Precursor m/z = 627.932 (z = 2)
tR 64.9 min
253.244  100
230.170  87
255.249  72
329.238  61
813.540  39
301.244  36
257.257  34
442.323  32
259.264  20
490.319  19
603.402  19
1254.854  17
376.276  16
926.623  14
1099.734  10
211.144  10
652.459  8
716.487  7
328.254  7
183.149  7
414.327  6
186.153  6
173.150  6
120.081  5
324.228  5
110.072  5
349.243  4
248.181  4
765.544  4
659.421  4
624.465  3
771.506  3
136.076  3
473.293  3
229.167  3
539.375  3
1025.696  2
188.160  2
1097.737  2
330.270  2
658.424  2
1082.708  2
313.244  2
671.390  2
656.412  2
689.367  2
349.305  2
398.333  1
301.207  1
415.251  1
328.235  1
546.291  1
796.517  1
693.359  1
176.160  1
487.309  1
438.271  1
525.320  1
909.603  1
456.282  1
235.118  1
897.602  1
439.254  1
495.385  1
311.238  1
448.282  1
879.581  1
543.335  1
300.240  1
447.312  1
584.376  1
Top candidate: (tmt)-VLPLLNK(tmt)
Probability correct: 0.99
Mods: a TMT 6/10/11-plex tag on the N-terminus and a TMT 6/10/11-plex tag on K7; Formula: C54[13C]8H109N11[15N]2O13; Cleavages seen: 6 of 6; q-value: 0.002; Observed mass: 1253.849 Da; Order not shown by the fragments: none
Annotation:
230.170: cleaved tag
301.244: a(1)
324.228: internal LPL
329.238: b(1)
376.276: y(1)
414.327: a(2)
438.271: internal PLLN
442.323: b(2)
473.293: y(2)-NH3
490.319: y(2)
539.375: b(3)
603.402: y(3)
624.465: a(4)
652.459: b(4)
716.487: y(4)
765.544: b(5)
796.517: y(5)-NH3
813.540: y(5)
879.581: b(6)
909.603: y(6)-NH3
926.623: y(6)
1254.854: prec

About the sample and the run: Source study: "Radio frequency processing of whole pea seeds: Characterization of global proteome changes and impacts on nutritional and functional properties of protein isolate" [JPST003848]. Sample organism: Lathyrus oleraceus subsp. oleraceus. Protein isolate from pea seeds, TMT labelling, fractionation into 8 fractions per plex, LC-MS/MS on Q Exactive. Recorded for this sample: material: seed protein isolate. Proteins were digested with trypsin. The instrument in this experiment was Q Exactive.